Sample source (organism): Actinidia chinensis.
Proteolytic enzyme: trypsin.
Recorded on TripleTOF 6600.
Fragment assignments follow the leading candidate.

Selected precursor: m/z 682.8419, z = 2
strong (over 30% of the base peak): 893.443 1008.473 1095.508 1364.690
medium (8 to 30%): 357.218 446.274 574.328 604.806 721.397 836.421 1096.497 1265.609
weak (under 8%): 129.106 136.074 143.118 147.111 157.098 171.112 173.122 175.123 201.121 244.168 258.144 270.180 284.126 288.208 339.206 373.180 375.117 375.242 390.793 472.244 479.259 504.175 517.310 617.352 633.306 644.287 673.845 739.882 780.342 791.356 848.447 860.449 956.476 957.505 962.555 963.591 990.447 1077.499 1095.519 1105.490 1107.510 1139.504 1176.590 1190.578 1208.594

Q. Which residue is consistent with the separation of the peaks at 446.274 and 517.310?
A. Measured gap 71.036 versus residue mass 71.037: a match to alanine (A).

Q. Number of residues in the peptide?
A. 14 residues in total.

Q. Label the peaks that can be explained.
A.
288.208,y2+ +LR
375.242,y3+ +S
446.274,y4+ +A
517.310,y5+ +A
574.328,y6+ +G
721.397,y7+ +F
836.421,y8+ +D
893.443,y9+ +G
1008.473,y10+ +D
1095.508,y11+ +S
1208.594,y12+ +I
604.806,y12++
1265.609,y13+ +G
633.306,y13++
157.098,b2+ +VG
270.180,b3+ +I
357.218,b4+ +S
472.244,b5+ +D
644.287,b7+ +GD
791.356,b8+ +F
990.447,b11+ +GAA
1077.499,b12+ +S
1190.578,b13+ +L
339.206,b4-H2O+
673.845,prec-H2O++
1364.690,prec+
143.118,internal GI-CO
171.112,internal GI
258.144,internal GIS
375.117,internal SDGD

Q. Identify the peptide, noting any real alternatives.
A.
- VGISDGDFGAASLR (99%)

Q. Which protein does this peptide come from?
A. Protein transport protein SEC31 B like (CEY00_Acc09278, A0A2R6RA65), residues 343 to 356.

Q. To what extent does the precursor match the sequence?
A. Since the calculated m/z is 682.8439, the error works out to -2.9 ppm.

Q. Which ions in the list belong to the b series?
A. b2, b3, b4, b5, b7, b8, b11, b12 and b13.

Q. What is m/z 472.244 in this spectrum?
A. What appears at m/z 472.244 is b5+, namely the first 5 residues (VGISD), charge 1+.